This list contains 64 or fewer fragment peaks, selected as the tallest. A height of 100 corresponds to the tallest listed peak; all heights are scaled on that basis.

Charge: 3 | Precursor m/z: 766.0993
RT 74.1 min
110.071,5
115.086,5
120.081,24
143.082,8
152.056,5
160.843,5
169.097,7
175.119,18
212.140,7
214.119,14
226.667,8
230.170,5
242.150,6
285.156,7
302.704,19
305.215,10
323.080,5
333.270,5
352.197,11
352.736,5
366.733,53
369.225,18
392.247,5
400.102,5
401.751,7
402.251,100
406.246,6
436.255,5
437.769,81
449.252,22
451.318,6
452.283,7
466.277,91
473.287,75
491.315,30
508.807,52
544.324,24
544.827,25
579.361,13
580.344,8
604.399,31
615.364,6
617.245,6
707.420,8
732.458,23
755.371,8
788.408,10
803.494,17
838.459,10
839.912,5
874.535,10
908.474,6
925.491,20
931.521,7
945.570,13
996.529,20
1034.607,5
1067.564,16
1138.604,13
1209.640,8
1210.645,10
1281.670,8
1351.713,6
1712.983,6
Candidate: [TMTpro]-SVLQAAAAAAAAASMQLPPPR (confidence 99%)
Mods: a TMTpro tag on the N-terminus; Elemental formula: C94[13C]7H171N27[15N]2O29S; Intensity explained: 42%; Bond coverage: 18 of 20; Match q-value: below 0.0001; Protein match: TOX high mobility group box family member 4 (TOX4, O94842); Residues: 422-442; Organism: Homo sapiens; Residues whose order the peaks leave open: none
Fragment assignments:
- y(1), 175.119
- AAA internal, 214.119
- AAAA internal, 285.156
- whole tag, 305.215
- y(3)-NH3, 352.197
- y(3), 369.225
- b(1), 392.247
- QLPP internal, 436.255
- y(4)-NH3, 449.252
- y(4), 466.277
- b(2), 491.315
- y(5), 579.361
- b(3), 604.399
- y(6), 707.420
- b(4), 732.458
- b(5), 803.494
- y(7), 838.459
- b(6), 874.535
- y(8)-NH3, 908.474
- y(8), 925.491
- b(7), 945.570
- y(9), 996.529
- y(10), 1067.564
- y(11), 1138.604
- y(12), 1209.640
- y(12)+i, 1210.645
- y(14), 1351.713

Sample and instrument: This one is from Homo sapiens. Experimental condition: strain: LNCaP; material: nuclear lysate. The proteins underwent trypsin digestion. Run on Orbitrap Exploris 480, fragmented with HCD.